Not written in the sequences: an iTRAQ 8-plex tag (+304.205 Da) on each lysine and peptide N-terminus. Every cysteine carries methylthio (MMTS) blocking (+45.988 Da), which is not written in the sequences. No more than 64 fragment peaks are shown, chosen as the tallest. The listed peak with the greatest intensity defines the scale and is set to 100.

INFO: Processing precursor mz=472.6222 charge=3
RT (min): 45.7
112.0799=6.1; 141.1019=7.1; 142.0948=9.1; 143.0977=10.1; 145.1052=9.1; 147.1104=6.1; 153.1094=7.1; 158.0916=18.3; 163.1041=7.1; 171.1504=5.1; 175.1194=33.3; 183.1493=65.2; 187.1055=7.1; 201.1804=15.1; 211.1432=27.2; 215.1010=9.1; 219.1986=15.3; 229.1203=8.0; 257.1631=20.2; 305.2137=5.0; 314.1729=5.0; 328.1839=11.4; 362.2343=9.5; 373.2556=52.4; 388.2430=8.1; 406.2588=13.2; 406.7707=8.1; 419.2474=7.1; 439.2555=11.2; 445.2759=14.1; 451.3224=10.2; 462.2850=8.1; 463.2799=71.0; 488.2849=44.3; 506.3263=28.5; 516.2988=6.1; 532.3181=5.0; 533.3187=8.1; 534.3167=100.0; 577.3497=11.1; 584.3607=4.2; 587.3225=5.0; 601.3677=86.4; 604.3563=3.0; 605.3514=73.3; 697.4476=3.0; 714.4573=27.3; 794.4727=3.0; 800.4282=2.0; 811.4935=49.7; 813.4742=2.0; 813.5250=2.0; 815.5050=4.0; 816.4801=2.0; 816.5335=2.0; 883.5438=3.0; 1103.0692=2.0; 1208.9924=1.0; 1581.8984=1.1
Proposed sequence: TGAAPIIDVVR, probability 0.99
PTMs: only the fixed ones
Chemical formula: C56[13C]7H110N17[15N]O18
Calculated monoisotopic mass: 1414.8451 Da
Matched intensity: 79%
Cleavages seen: 9 of 10
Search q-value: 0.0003
From protein: Large ribosomal subunit protein uL15 (RPL27A, P46776)
Residues: 95-105
Peaks accounted for: 534.3167 = b3, 601.3677 = y5, 605.3514 = b4, 463.2799 = b2, 183.1493 = internal PI-CO, 373.2556 = y3, 811.4935 = y7, 488.2849 = y4, 175.1194 = y1, 506.3263 = a3, 714.4573 = y6, 211.1432 = internal PI, 257.1631 = y2-NH3, 158.0916 = y1-NH3, 445.2759 = b2-H2O, 406.2588 = b1, 328.1839 = internal IDV, 439.2555 = internal PIID, 215.1010 = internal DV, 229.1203 = internal ID, 516.2988 = b3-H2O, 305.2137 = cleaved tag, 314.1729 = internal DVV, 815.5050 = b6, 794.4727 = y7-NH3

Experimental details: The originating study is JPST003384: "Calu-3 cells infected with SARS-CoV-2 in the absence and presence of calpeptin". The specimen is from Homo sapiens. The digestion used trypsin. Note that the instrument was TripleTOF 5600.